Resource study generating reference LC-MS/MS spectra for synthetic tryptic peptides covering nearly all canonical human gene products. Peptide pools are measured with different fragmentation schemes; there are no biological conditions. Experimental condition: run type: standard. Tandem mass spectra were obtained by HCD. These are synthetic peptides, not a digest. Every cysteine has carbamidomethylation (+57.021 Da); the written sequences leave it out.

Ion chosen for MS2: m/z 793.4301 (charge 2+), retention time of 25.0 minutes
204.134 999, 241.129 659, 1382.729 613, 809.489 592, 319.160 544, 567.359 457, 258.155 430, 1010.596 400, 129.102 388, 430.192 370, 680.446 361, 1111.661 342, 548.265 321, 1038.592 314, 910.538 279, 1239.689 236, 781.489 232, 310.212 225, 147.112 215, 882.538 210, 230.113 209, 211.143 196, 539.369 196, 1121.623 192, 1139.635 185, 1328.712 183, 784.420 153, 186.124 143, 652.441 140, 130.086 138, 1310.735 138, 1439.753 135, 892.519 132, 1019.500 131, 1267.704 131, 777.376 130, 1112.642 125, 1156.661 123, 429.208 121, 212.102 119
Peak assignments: 204.13 y2, 241.13 b2-NH3, 1382.73 b12, 809.49 b7, 319.16 y3, 567.36 b5, 258.16 b2, 1010.60 a9, 129.10 y1-H2O, 430.19 y4-NH3, 680.45 b6, 548.27 y5, 1038.59 b9, 910.54 b8, 781.49 a7, 310.21 PLV internal, 147.11 y1, 882.54 a8, 230.11 TQ internal, 211.14 PL internal, 539.37 a5, 1121.62 b10-H2O, 1139.64 b10, 1328.71 y12, 784.42 prec-H2O++, 186.12 y2-H2O, 130.09 y1-NH3, 1439.75 b13, 892.52 b8-H2O, 1019.50 y9, 1267.70 b11, 777.38 y7, 429.21 y4-H2O, 212.10 TQ-H2O internal
Ranked matches:
- TRPLVLETQTQDGK	99%
Modifications: none | Chemical formula: C67H116N20O24 | Calculated mass: 1584.8471 Da | Matched intensity: 90% | Bonds covered: 10 of 13 | Order not shown by the fragments: T1-R2, P3-V5